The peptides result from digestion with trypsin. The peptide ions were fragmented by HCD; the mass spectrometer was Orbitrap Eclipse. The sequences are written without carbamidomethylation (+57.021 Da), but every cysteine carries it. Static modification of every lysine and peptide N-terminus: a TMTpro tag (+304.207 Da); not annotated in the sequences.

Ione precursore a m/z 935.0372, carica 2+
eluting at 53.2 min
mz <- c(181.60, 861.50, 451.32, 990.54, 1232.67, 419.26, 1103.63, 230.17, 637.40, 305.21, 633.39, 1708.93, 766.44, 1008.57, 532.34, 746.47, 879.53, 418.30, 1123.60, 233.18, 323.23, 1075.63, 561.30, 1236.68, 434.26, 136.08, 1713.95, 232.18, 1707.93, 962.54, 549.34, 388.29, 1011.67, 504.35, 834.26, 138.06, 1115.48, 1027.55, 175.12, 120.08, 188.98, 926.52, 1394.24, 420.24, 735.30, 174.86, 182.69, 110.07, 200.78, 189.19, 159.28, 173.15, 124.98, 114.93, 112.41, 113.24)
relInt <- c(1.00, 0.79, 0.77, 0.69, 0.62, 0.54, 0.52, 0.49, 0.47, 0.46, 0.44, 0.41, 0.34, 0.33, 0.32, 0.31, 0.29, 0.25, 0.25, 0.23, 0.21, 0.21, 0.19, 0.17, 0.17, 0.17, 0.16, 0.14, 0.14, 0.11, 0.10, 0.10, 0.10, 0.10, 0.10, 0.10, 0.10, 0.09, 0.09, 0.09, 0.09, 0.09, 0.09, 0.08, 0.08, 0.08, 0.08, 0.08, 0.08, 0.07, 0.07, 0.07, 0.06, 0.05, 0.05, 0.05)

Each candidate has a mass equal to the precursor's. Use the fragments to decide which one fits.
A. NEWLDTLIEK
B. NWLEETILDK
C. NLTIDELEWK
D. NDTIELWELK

Candidate C.

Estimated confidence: 0.99
Fragment annotation: intact tag 305.21 | b1 419.26 | y1 451.32 | a2 504.35 | b2 532.34 | b3 633.39 | y2 637.40 | b4 746.47 | y3 766.44 | b5 861.50 | y4 879.53 | parent-NH3(2+) 926.52 | a6 962.54 | b6 990.54 | y5 1008.57 | a7 1075.63 | b7 1103.63 | y6 1123.60 | b8 1232.67 | y7 1236.68